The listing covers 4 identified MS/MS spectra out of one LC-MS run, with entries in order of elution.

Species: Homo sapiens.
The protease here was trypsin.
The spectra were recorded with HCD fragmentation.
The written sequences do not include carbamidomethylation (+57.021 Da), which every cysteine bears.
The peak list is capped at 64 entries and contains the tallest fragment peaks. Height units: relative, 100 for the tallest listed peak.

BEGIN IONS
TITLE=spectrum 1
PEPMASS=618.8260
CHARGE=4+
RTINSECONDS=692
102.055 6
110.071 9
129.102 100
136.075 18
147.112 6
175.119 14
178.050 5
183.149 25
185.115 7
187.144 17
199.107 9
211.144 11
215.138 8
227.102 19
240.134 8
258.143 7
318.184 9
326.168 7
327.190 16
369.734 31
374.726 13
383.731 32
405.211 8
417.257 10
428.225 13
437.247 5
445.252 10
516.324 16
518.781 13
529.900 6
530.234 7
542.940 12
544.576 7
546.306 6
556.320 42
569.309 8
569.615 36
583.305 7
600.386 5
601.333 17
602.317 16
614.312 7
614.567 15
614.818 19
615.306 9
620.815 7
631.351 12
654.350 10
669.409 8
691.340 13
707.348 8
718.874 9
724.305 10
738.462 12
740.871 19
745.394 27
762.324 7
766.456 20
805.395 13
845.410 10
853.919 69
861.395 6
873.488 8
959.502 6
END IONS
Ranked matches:
1. RSPSKPLPEVTDEYKNDVKNR (near certain)
Protein: Lupus La protein (SSB, P05455)
Position in protein: 91-111
Marked peaks: 175.119 is y1, 417.257 is y3, 516.324 is y4, 631.351 is y5, 745.394 is y6, 873.488 is y7, 437.247 is y7(2+), 518.781 is y8(2+), 583.305 is y9(2+), 691.340 is y11(2+), 740.871 is y12(2+), 805.395 is y13(2+), 853.919 is y14(2+), 569.615 is y14(3+), 428.225 is b4, 556.320 is b5, 327.190 is b6(2+), 766.456 is b7, 383.731 is b7(2+), 654.350 is b12(2+), 718.874 is b13(2+), 845.410 is y14-NH3(2+), 318.184 is b6-H2O(2+), 374.726 is b7-H2O(2+), 738.462 is a7, 614.567 is precursor-NH3(4+), 183.149 is PL-CO internal, 199.107 is PE-CO internal, 211.144 is PL internal, 227.102 is PE internal, 326.168 is PEV internal, 102.055 is Imm-E, 136.075 is Imm-Y, 614.818 is precursor-NH3(4+) isotope

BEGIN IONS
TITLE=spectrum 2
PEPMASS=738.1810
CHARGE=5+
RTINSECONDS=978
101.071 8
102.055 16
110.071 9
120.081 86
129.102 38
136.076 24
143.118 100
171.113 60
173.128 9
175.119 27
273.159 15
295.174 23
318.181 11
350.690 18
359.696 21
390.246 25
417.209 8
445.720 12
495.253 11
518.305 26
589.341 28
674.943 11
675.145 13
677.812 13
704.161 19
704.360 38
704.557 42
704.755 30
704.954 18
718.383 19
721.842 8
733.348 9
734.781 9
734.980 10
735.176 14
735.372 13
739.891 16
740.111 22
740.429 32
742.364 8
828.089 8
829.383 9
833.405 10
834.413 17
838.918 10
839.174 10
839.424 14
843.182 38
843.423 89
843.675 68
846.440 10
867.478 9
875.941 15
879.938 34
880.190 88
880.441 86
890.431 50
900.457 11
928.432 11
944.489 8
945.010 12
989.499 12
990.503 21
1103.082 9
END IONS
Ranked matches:
1. AVFPSIVGRPRHQGVMVGMGQKDSYVGDEAQSKR (very likely)
Marked peaks: 175.119 is y1, 390.246 is y3, 518.305 is y4, 589.341 is y5, 295.174 is y5(2+), 718.383 is y6, 359.696 is y6(2+), 833.405 is y7, 417.209 is y7(2+), 890.431 is y8, 445.720 is y8(2+), 989.499 is y9, 495.253 is y9(2+), 677.812 is y12(2+), 928.432 is y17(2+), 704.161 is y32(5+), 171.113 is b2, 318.181 is b3, 945.010 is b18(2+), 1103.082 is b21(2+), 990.503 is b28(3+), 350.690 is y6-H2O(2+), 733.348 is y13-NH3(2+), 143.118 is a2, 101.071 is Imm-Q, 102.055 is Imm-E, 110.071 is Imm-H, 120.081 is Imm-F, 136.076 is Imm-Y, 704.360 is y32(5+) isotope, 704.557 is y32(5+) 2nd isotope, 704.755 is y32(5+) 3rd isotope

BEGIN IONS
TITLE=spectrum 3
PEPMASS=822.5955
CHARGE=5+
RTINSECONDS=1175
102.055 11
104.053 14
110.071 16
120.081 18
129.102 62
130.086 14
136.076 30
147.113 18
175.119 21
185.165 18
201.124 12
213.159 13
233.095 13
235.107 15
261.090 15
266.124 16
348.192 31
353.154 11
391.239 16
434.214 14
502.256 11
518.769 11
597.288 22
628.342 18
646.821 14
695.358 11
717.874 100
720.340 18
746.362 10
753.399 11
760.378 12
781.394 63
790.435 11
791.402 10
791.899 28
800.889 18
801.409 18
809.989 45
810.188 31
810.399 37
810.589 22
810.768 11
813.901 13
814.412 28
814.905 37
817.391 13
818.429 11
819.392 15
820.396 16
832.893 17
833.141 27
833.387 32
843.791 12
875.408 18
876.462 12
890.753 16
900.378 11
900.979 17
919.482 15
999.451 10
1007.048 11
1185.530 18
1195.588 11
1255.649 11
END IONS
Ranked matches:
1. GTISREHPWEVM[+15.9949]PDLYFYRDPEEIEKEEQAAAEK (very likely)
Marked peaks: 147.113 is y1, 746.362 is y7, 875.408 is y8, 502.256 is y9(2+), 800.889 is y14(2+), 890.753 is y22(3+), 781.394 is b7, 597.288 is b10(2+), 646.821 is b11(2+), 720.340 is b12(2+), 129.102 is y1-H2O, 130.086 is y1-NH3, 753.399 is a7, 102.055 is Imm-E, 104.053 is Imm-M, 110.071 is Imm-H, 120.081 is Imm-F, 136.076 is Imm-Y

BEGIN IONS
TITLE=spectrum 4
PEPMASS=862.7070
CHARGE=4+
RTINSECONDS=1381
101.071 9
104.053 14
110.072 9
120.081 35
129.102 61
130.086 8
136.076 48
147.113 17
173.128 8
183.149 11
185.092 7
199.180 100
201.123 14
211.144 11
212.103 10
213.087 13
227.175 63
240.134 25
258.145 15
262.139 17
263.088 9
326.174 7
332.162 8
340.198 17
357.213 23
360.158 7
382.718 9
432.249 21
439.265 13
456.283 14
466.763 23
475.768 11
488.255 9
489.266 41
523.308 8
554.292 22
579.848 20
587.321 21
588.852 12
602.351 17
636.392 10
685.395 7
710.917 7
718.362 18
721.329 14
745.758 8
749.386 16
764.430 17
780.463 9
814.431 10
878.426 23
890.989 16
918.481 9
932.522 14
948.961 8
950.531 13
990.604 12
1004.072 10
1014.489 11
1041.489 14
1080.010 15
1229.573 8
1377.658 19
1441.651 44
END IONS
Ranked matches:
1. ILPNKVDPLVSLMMVEKVPDSTYEM[+15.9949]IGGLDK (very likely)
Protein: 26S proteasome regulatory subunit 8 (PSMC5, P62195)
Position in protein: 126-156
Marked peaks: 147.113 is y1, 262.139 is y2, 432.249 is y4, 489.266 is y5, 602.351 is y6, 749.386 is y7, 878.426 is y8, 1041.489 is y9, 1229.573 is y11, 1441.651 is y13, 721.329 is y13(2+), 948.961 is y17(2+), 1014.489 is y18(2+), 1080.010 is y19(2+), 227.175 is b2, 780.463 is b7, 439.265 is b8(2+), 990.604 is b9, 588.852 is b11(2+), 710.917 is b13(2+), 1004.072 is b18(2+), 129.102 is y1-H2O, 130.086 is y1-NH3, 357.213 is y3-H2O, 814.431 is y8-CH4SO, 1377.658 is y13-CH4SO, 579.848 is b11-H2O(2+), 636.392 is b12-H2O(2+), 199.180 is a2, 173.128 is SL-CO internal, 183.149 is LP-CO internal, 185.092 is DP-CO internal, 201.123 is SL internal, 211.144 is LP internal, 212.103 is PN internal, 213.087 is DP internal, 240.134 is EK-H2O internal, 258.145 is EK internal, 263.088 is MM internal, 326.174 is DPL internal, 332.162 is SLM internal, 340.198 is PNK internal, 360.158 is MVE internal, 456.283 is VEKV internal, 488.255 is MVEK internal, 554.292 is PNKVD internal, 104.053 is Imm-M, 136.076 is Imm-Y